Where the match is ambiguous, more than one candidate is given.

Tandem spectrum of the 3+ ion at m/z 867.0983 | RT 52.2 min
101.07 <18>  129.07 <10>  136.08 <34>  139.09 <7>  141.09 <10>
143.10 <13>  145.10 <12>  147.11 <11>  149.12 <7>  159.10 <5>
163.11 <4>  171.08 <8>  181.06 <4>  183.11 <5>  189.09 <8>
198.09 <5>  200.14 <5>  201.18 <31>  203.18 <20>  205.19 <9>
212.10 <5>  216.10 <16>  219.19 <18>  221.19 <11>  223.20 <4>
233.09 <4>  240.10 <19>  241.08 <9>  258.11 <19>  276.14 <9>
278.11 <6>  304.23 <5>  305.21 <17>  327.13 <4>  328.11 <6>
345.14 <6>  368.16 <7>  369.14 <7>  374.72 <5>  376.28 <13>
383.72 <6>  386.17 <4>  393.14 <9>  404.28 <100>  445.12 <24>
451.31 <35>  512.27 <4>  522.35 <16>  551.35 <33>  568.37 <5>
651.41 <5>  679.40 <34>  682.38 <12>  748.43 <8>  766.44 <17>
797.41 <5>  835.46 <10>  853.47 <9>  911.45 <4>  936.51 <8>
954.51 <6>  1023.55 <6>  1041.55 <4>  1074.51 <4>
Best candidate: [iTRAQ8plex]-VFQSSTSQEQVYNDC[Carbamidomethyl]AK[iTRAQ8plex] - firm
Elemental formula: C97[13C]14H175N29[15N]2O38S; Calculated mass: 2598.2845 Da; Bond coverage: 13 of 16; Order not shown by the fragments: Q8-V11
Assignments:
ion	m/z
imm Q	101.07
imm Y	136.08
int(ST-H2O)	171.08
int(ST)	189.09
int(QS-H2O)	198.09
int(QS)	216.10
int(QE-H2O)	240.10
int(QE)	258.11
int(FQ)	276.14
int(YN)	278.11
intact tag	305.21
int(SQE-H2O)	327.13
int(SQE)	345.14
int(QEQ-H2O)	368.16
a1	376.28
int(QEQ)	386.17
int(YND)	393.14
b1	404.28
y1	451.31
y2	522.35
b2	551.35
a3	651.41
b3	679.40
y3	682.38
b4-H2O	748.43
b4	766.44
y4	797.41
b5-H2O	835.46
b5	853.47
y5	911.45
b6-H2O	936.51
b6	954.51
b7-H2O	1023.55
b7	1041.55
y6	1074.51

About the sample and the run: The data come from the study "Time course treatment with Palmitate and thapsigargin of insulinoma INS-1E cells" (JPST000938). The sample analysed here came from Rattus rattus. The sample: material: INS-1E insulinoma cells; strain: INS-1E. enzyme=trypsin. The mass spectrometer used was LTQ Orbitrap Velos, with HCD as the fragmentation method.